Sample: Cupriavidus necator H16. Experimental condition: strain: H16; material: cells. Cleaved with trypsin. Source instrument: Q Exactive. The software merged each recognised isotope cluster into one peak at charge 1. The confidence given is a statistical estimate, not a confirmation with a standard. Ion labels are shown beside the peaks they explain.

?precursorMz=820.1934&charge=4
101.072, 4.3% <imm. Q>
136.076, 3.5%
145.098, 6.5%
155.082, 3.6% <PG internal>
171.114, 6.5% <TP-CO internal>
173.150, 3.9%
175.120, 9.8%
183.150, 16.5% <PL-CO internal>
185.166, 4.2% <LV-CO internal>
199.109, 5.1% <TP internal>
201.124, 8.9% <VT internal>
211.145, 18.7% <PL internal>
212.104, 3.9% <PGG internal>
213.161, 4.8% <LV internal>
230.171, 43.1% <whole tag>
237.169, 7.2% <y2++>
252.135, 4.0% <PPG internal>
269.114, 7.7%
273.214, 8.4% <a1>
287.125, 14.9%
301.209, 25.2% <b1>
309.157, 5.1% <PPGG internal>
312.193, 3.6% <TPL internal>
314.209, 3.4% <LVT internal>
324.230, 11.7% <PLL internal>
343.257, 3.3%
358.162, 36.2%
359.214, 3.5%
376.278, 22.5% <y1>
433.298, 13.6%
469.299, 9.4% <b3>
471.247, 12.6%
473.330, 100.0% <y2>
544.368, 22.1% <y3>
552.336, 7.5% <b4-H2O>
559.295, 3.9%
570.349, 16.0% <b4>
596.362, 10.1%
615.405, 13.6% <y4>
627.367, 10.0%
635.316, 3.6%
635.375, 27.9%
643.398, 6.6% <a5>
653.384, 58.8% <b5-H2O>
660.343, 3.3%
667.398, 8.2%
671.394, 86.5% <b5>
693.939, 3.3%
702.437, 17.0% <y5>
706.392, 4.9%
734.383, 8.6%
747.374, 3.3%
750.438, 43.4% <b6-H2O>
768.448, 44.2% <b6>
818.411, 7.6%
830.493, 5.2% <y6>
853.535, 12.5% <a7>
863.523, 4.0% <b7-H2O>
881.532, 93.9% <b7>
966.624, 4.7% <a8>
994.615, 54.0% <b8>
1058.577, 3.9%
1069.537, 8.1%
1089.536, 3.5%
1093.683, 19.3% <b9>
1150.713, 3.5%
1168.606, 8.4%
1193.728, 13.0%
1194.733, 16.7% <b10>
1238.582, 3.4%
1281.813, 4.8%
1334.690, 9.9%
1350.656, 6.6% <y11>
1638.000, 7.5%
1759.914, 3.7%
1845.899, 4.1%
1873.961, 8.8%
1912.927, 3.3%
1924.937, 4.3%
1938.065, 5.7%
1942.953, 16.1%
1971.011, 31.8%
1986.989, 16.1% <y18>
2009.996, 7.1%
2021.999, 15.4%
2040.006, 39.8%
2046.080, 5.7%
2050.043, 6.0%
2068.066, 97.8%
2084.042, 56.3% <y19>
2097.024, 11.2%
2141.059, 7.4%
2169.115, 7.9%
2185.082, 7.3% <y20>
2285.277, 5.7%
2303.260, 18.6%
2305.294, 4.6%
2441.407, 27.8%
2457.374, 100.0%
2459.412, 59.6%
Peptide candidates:
1) (tmt)-APATTPLLVTPPGGPTQVPEGAQQSAAPK(tmt), carrying a calcium ion in place of two protons (+37.947 Da) at an undetermined site | probable, 90%
From protein: Hypothetical membrane associated protein (H16_A2637, Q0K8F2) | Location: 156-184 | Species: Cupriavidus necator | Observed mass: 3276.744 Da